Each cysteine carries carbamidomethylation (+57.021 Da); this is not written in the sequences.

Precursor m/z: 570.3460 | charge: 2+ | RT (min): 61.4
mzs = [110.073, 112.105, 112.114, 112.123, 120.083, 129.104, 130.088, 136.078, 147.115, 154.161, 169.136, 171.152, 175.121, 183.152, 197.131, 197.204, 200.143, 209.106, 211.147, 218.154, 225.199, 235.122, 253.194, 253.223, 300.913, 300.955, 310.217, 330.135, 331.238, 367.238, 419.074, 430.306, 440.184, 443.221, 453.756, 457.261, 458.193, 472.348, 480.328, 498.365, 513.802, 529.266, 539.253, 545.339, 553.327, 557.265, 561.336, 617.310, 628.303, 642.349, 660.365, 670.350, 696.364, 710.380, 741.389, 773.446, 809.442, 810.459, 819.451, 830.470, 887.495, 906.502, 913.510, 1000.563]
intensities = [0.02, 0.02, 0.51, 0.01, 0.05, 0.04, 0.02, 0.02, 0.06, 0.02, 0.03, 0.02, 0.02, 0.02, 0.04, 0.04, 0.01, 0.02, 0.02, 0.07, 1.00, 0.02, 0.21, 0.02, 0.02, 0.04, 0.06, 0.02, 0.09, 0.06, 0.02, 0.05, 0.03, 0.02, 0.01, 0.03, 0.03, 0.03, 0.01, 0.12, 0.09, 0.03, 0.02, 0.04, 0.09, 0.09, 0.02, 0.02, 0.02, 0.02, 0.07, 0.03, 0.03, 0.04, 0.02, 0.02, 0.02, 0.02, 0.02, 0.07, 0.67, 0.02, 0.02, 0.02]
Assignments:
147.12 → y1
218.15 → y2
331.24 → y3
430.31 → y4
545.34 → y5
660.37 → y6
773.45 → y7
830.47 → y8
887.50 → y9
253.19 → b2
310.22 → b3
367.24 → b4
480.33 → b5
710.38 → b7
809.44 → b8
129.10 → y1-H2O
130.09 → y1-NH3
200.14 → y2-H2O
642.35 → y6-H2O
112.11 → a1
225.20 → a2
561.34 → precursor-H2O++
330.14 → int. DDV
443.22 → int. IDDV
Call: [Delta:H(2)C(2)]-LLGGIDDVIAK - high, 85%; else none of these - very low, 15%
Calculated monoisotopic mass: 1138.6598 Da
Error: +15.5 ppm
Intensity explained: 72%
Cleavages seen: 9 of 10
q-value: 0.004
Species: Brochothrix thermosphacta
Measured neutral mass: 1138.677 Da
Order not fixed by the main ion series: L1-L2

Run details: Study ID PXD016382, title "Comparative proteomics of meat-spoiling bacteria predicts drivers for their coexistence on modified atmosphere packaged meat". Experimental condition: material: bacterial cells; medium: meat simulation medium; time: exponential growth phase. Digestion protease: trypsin. Acquired on Q Exactive HF-X with HCD.